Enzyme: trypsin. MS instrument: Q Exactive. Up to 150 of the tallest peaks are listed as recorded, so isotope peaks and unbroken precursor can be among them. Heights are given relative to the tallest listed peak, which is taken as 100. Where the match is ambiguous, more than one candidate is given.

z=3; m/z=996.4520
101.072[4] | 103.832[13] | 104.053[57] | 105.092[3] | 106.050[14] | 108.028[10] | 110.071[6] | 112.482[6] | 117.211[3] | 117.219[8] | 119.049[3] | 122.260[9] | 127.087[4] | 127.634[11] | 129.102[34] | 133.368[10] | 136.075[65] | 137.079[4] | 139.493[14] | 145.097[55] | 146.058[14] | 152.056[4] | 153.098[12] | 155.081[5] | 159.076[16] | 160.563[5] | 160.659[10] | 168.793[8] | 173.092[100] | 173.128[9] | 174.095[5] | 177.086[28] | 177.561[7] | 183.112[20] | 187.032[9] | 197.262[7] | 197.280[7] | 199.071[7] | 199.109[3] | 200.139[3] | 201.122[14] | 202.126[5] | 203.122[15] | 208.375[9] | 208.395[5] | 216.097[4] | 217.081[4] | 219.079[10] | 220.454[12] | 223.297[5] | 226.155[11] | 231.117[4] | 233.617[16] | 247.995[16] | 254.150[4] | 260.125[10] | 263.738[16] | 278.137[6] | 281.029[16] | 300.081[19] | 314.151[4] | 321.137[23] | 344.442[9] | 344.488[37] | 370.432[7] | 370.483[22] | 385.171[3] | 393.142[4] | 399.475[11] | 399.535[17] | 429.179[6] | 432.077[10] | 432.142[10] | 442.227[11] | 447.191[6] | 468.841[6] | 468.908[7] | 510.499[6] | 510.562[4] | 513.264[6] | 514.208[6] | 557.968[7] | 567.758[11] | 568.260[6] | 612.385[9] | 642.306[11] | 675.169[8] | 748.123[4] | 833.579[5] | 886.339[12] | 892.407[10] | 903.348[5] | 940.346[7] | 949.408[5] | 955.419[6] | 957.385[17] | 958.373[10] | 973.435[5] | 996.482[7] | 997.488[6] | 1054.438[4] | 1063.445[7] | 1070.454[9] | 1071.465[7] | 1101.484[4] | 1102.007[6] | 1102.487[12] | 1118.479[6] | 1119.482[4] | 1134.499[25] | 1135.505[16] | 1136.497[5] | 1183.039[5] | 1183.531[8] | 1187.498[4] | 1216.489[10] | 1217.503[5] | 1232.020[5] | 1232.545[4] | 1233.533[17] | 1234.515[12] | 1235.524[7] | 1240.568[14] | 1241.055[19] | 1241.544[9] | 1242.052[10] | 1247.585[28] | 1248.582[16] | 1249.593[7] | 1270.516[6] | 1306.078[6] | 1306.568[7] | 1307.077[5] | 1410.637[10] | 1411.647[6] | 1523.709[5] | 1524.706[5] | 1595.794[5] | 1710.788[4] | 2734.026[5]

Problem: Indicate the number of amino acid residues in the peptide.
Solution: It contains 27 residues.

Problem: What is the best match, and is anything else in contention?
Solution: KPTDAESYGNAIYIANHQNNYDMVTAS
Estimated confidence: near certain
Other possibilities: none close

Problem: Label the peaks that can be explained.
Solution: y(1) +S 106.050 | y(2) +A 177.086 | y(3) +T 278.137 | b(2) +KP 226.155 | b(4) +TD 442.227 | b(5) +A 513.264 | b(6) +E 642.306 | b(8) +SY 892.407 | b(9) +G 949.408 | b(10) +N 1063.445 | b(11) +A 1134.499 | b(11)^2+ 567.758 | b(12) +I 1247.585 | b(13) +Y 1410.637 | b(14) +I 1523.709 | b(21)^2+ 1183.039 | b(22)^2+ +D 1240.568 | b(23)^2+ +M 1306.078 | y(2)-H2O 159.076 | y(3)-H2O 260.125 | b(22)-NH3^2+ 1232.020 | int PTDA 385.171 | int DMVT 447.191 | int PTDAE 514.208 | M immonium 104.053 | H immonium 110.071 | Y immonium 136.075 | Y immonium isotope 137.079 | b(11)^2+ isotope 568.260 | b(11) isotope 1135.505 | b(21)^2+ isotope 1183.531 | b(12) isotope 1248.582 | b(12) 2nd isotope 1249.593 | b(13) isotope 1411.647 | b(14) isotope 1524.706

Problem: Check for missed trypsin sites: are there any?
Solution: None.

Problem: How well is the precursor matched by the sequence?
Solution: The computed m/z is 996.4540; the error is therefore -2.1 ppm.